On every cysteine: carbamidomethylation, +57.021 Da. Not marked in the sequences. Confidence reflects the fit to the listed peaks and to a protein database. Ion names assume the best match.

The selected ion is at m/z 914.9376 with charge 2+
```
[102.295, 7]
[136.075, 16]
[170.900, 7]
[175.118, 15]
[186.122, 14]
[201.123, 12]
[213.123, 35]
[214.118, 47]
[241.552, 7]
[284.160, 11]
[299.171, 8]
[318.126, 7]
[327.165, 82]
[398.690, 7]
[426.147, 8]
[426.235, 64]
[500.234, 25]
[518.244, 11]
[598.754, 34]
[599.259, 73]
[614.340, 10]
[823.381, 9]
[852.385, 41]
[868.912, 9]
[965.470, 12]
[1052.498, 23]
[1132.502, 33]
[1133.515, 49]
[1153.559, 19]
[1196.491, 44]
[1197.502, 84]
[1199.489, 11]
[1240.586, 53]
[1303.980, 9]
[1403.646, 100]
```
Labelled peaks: 175.118 is y1, 852.385 is y7, 965.470 is y8, 1052.498 is y9, 1153.559 is y10, 1240.586 is y11, 1403.646 is y12, 213.123 is b2, 327.165 is b3, 426.235 is b4, 518.244 is y9-NH3^2, 299.171 is a3, 186.122 is internal VN-CO, 201.123 is internal SI, 214.118 is internal VN, 136.075 is immonium Y
Call: (ac)-AVNVYSTSITQETMSR
Probability: 90%
Modifications: acetylation on the N-terminus
Chemical formula: C76H125N21O29S
Mass error: -3.6 ppm
From protein: Microtubule-associated protein RP/EB family member 2 (MAPRE2, Q15555)
Location: 45-60
Precursor neutral mass: 1827.861 Da
Order taken from the database: A1-V2, T10-S15

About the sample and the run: Taxon: Homo sapiens. The sample: fraction: 05. Fragmentation technique: HCD.